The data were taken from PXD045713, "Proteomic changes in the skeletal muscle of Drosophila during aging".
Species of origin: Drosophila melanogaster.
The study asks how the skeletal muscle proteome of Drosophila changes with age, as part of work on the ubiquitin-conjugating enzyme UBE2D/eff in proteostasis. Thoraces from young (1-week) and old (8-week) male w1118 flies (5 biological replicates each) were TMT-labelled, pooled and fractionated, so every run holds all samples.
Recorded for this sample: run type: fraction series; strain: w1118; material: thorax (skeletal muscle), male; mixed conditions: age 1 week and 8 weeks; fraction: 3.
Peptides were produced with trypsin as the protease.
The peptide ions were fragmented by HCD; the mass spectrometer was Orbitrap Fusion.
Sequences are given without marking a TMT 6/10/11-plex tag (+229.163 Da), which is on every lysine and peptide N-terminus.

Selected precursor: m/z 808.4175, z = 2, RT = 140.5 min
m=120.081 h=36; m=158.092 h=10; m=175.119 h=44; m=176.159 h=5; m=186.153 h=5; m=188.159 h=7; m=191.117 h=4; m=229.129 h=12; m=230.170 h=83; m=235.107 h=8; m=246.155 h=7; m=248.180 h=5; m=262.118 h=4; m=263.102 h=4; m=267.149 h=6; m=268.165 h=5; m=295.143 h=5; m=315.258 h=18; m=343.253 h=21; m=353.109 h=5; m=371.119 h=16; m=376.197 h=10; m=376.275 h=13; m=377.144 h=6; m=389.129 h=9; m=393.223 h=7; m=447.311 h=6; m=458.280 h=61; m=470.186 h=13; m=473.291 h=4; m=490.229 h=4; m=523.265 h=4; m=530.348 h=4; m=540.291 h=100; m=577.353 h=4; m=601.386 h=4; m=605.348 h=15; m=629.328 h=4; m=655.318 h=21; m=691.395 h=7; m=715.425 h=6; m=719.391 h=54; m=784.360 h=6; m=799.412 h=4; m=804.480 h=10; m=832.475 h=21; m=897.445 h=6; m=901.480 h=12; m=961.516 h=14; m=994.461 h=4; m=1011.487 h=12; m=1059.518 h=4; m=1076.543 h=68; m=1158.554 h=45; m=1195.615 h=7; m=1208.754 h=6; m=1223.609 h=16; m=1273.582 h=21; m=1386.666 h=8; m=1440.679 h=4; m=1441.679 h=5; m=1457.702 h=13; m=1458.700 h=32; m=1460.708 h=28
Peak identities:
  175.119 y1 +R
  246.155 y2 +A
  393.223 y3 +F
  540.291 y4 +F
  655.318 y5 +D
  784.360 y6 +E
  897.445 y7 +I
  1011.487 y8 +N
  1158.554 y9 +F
  1273.582 y10 +D
  343.253 b1 +L
  458.280 b2 +D
  605.348 b3 +F
  719.391 b4 +N
  832.475 b5 +I
  961.516 b6 +E
  1076.543 b7 +D
  1223.609 b8 +F
  158.092 y1-NH3
  229.129 y2-NH3
  376.197 y3-NH3
  523.265 y4-NH3
  994.461 y8-NH3
  1059.518 b7-NH3
  315.258 a1
  577.353 a3
  691.395 a4
  804.480 a5
  1195.615 a8
  799.412 precursor-H2O++
  235.107 int DF-CO
  262.118 int FN
  263.102 int DF
  267.149 int FF-CO
  295.143 int FF
  377.144 int DFN
  490.229 int DFNI
  120.081 imm F
  230.170 tag ion
Shortlist:
1) LDFNIEDFFAR [99%]
Calculated mass: 1614.8245 Da
Precursor error: -2.5 ppm
Matched intensity: 78%
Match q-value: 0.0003
Protein match: LD36341p (Smg5, Q9V414)
Protein's organism: Drosophila melanogaster
Order not fixed by the main ion series: none